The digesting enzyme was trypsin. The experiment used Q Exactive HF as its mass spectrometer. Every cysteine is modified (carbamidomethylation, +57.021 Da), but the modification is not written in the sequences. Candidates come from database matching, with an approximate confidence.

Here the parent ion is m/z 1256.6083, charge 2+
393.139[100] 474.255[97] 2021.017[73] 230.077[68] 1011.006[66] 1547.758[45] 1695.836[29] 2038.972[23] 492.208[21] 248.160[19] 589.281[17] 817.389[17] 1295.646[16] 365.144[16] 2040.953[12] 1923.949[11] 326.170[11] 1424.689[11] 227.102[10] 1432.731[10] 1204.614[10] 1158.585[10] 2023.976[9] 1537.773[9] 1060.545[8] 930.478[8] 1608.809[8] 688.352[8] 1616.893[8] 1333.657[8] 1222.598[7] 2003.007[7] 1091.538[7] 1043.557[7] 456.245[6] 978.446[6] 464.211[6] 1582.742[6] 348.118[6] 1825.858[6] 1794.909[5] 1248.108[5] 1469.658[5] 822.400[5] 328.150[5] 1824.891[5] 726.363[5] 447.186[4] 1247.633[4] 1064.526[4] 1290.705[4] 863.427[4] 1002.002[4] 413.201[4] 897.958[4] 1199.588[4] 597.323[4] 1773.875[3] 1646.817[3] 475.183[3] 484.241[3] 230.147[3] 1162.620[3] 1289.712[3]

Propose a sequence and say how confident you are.
  DNYVPEVSALEHDIIEVDPETK [0.98]

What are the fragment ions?
227.102,internal-PE
230.077,b2
230.147,y2-H2O
248.160,y2
326.170,internal-VPE
328.150,internal-PET
365.144,a3
393.139,b3
413.201,internal-PEVS
456.245,y4-H2O
464.211,a4
474.255,y4
475.183,b4-NH3
484.241,internal-PEVSA
492.208,b4
589.281,y5
597.323,internal-PEVSAL
688.352,y6
817.389,y7
897.958,y16++
930.478,y8
1002.002,y18-H2O++
1011.006,y18++
1043.557,y9
1060.545,y19++
1158.585,y10
1295.646,y11
1424.689,y12
1469.658,b13
1537.773,y13
1582.742,b14
1608.809,y14
1695.836,b15
1794.909,y16
1923.949,b17
2003.007,y18-H2O
2021.017,y18
2038.972,b18

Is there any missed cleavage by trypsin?
None.

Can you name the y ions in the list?
y2, y4, y5, y6, y7, y8, y9, y10, y11, y12, y13, y14, y16, y18 and y19.

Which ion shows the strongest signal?
Identity of m/z 393.139: b3 - the first 3 residues (DNY), charge 1+.

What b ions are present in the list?
b2, b3, b4, b13, b14, b15, b17 and b18.